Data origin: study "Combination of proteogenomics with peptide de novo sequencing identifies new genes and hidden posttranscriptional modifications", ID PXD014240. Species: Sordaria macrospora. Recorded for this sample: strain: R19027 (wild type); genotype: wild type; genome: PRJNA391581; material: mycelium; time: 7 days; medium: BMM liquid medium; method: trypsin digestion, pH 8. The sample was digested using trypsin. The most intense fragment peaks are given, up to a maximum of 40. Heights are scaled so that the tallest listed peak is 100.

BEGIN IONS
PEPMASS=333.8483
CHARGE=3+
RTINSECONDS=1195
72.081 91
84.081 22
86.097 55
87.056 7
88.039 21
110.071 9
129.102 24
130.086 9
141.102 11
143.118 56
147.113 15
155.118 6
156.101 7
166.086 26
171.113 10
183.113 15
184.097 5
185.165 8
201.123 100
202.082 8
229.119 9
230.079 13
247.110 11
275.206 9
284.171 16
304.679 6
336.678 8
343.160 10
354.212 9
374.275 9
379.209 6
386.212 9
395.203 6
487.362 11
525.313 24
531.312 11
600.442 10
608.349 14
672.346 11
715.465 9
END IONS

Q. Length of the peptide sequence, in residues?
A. Length: 8 residues.

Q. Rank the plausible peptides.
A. DLVM(ox)LQHK, 0.99

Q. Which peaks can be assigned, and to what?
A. y_1 +K 147.11; y_2 +H 284.17; y_4 +LQ 525.31; y_5 +M(ox) 672.35; y_5 2+ 336.68; y_6 2+ +V 386.21; b_2 +DL 229.12; y_1-H2O 129.10; y_1-NH3 130.09; y_3-NH3 395.20; y_5-CH4SO 608.35; y_5-CH4SO 2+ 304.68; y_6-CH4SO 2+ 354.21; a_1 88.04; a_2 201.12; internal VM(ox) 247.11; internal LQH 379.21; imm V 72.08; imm K-NH3 84.08; imm L/I 86.10; imm H 110.07
Further peaks fit a co-eluting peptide: AVNDLLVKK (3+, m/z 333.88): b_2 171.11; y_2 275.21; y_3 374.28; y_4 487.36; y_5 600.44; y_6 715.47